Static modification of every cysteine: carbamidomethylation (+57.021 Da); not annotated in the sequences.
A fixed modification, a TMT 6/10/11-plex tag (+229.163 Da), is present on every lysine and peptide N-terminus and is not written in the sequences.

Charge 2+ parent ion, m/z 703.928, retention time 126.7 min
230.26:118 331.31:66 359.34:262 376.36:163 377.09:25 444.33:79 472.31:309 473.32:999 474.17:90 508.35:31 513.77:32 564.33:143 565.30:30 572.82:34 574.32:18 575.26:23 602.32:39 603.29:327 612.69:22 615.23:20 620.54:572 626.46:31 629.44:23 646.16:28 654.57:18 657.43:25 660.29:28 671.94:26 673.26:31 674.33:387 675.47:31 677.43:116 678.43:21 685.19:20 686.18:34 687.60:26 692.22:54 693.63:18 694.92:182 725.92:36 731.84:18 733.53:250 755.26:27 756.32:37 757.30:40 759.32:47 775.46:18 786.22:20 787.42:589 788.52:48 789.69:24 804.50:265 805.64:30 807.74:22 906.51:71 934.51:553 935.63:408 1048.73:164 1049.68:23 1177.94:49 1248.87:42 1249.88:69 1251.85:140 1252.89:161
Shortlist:
1) EIMALFPK | 99%
Modifications: only the fixed ones | Formula: C61[13C]8H113N11[15N]2O15S | Intensity explained: 72% | Bonds covered: 7 of 7 | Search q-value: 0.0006 | From protein: Ribosome production factor 1 (PAPYR_6219, A0ABQ8UI52) | Location: 1025-1032 | Cleavage: one end was not made by the enzyme
Peak labels:
| m/z | ion |
|---|---|
| 331.31 | a1 |
| 359.34 | b1 or y1-NH3 |
| 376.36 | y1 |
| 444.33 | a2 |
| 472.31 | b2 |
| 473.32 | y2 |
| 474.17 | y2 iso1 |
| 575.26 | a3 |
| 602.32 | y3-H2O |
| 603.29 | b3 |
| 620.54 | y3 |
| 674.33 | b4 |
| 675.47 | b4 iso1 |
| 694.92 | parent-H2O^2 |
| 733.53 | y4 |
| 787.42 | b5 |
| 788.52 | b5 iso1 |
| 804.50 | y5 |
| 805.64 | y5 iso1 |
| 906.51 | a6 |
| 934.51 | b6 |
| 1048.73 | y7 |
| 1049.68 | y7 iso1 |

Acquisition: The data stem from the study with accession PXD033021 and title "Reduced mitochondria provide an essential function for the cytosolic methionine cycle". The sample derives from Paratrimastix pyriformis. Conditions of this sample: material: cells; tmt channels: differential centrifugation subcellular fractions (LOPIT). Digested with trypsin. The instrument in this experiment was Orbitrap Fusion; ions were fragmented by CID. The fragment scans are low resolution (about ±0.5 m/z).